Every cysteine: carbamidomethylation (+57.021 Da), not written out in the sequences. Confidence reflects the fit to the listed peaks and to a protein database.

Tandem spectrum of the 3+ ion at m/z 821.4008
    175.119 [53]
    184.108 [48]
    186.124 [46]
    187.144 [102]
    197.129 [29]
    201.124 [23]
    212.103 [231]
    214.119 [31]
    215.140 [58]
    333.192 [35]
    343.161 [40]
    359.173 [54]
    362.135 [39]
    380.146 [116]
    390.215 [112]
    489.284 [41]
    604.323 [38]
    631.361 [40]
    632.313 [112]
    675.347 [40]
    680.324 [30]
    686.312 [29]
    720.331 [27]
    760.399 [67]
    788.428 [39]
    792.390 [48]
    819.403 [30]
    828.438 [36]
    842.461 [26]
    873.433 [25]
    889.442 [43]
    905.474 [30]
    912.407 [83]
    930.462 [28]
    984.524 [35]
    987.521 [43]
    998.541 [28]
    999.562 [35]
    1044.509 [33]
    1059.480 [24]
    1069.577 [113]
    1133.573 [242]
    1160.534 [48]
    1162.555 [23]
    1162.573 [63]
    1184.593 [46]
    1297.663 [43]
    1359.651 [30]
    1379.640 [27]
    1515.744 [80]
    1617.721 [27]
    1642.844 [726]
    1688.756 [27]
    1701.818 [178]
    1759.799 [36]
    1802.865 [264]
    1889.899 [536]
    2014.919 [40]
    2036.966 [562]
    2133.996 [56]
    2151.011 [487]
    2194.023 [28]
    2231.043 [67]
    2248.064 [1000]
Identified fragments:
2248.064  y19
2036.966  y17
1889.899  y16
2151.011  y18
1802.865  y15
212.103  int(PN)
1701.818  y14
390.215  y3
187.144  a2
1515.744  y13
2231.043  y19-NH3
760.399  y7
215.140  b2
2133.996  y18-NH3
359.173  int(PNF)
184.108  int(PN-CO)
987.521  y9
489.284  y4
343.161  int(DQV)
631.361  y6
333.192  y2
1359.651  y12
680.324  y12(2+)
197.129  b2-H2O
Candidate peptides:
1. LTPNFSTWRPCDQVEAAVGWK	0.99
Calculated monoisotopic mass: 2461.1849 Da
Error: -1.7 ppm
Matched intensity: 62%
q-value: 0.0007
Stretches of unproven order: L1-T2, P10-D12, Q13-V14, W20-K21

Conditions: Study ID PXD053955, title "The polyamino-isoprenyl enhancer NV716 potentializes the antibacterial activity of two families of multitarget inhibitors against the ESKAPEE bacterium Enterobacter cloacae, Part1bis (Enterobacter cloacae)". The sample comes from Enterobacter cloacae. Experimental condition: strain: ATCC 23355; material: cell lysate; extract: streptavidin enrichment of click-labelled proteins. Proteins were cut into peptides with trypsin. Spectra from Q Exactive Plus. Fragments with a clear isotope pattern were recalculated as singly charged ions.